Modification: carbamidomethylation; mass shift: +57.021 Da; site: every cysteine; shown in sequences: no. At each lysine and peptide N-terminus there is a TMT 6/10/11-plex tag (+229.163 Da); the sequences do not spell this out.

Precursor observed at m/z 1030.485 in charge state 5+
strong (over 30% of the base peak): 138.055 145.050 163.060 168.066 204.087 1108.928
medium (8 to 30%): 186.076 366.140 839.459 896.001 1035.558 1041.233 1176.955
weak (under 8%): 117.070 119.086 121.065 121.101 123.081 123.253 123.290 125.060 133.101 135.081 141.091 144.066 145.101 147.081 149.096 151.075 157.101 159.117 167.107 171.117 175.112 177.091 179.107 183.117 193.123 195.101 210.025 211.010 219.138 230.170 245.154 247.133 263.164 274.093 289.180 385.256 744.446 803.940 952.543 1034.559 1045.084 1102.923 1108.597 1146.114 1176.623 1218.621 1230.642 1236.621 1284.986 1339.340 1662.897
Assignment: TSVN(HexNAc2Hex10)LSSDGQIIASQFMAYHKPLR, probability 0.90
PTMs: an N-glycan of composition HexNAc2Hex10 on N4
Chemical formula: C209[13C]8H353N37[15N]2O100S
Bonds covered: 8 of 23
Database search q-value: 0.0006
From protein: NPC1-like intracellular cholesterol transporter 1 (Npc1l1, Q6T3U4)
Organism: Mus musculus
Precursor neutral mass: 5147.389 Da
Order not shown by the fragments: T1-L5, S7-D8, G9-Q10, S14-K21, P22-R24
Matched peaks:
- 385.256: y3
- 803.940: y11 2+
- 839.459: y12 2+
- 896.001: y13 2+
- 952.543: y14 2+
- 1045.084: y16 2+
- 1146.114: y18 2+
- 744.446: b5
- 1218.621: b10
- 138.055: ox HexNAc fragment
- 144.066: ox HexNAc fragment
- 168.066: ox HexNAc-2H2O
- 186.076: ox HexNAc-H2O
- 204.087: ox HexNAc
- 366.140: ox HexHexNAc
- 1041.233: Y0 3+
- 1108.928: Y1 3+
- 1176.623: Y2 3+
- 1230.642: Y3 3+
- 1662.897: Y1 2+
- 230.170: cleaved tag
- 1176.955: Y2 3+ 13C

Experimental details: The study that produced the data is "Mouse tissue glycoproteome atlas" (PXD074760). Sample origin: Mus musculus. This study builds a tissue-resolved N-glycoproteome and proteome atlas of adult male and female C57BL/6N mice across 19 tissues to find sex-linked glycosylation differences. For each tissue, digests from five male and five female mice plus a pooled reference were TMT11plex-labelled, then analysed as HILIC-enriched glycopeptide and unenriched peptide fractions. The sample: strain: C57BL/6N; material: small intestine; extract: glycopeptide enriched (ZIC-HILIC); sex: 5 male and 5 female mice plus pooled reference in one TMT set. The peptides come from proteins digested with trypsin. Instrument: Orbitrap Exploris 240; fragmentation: HCD.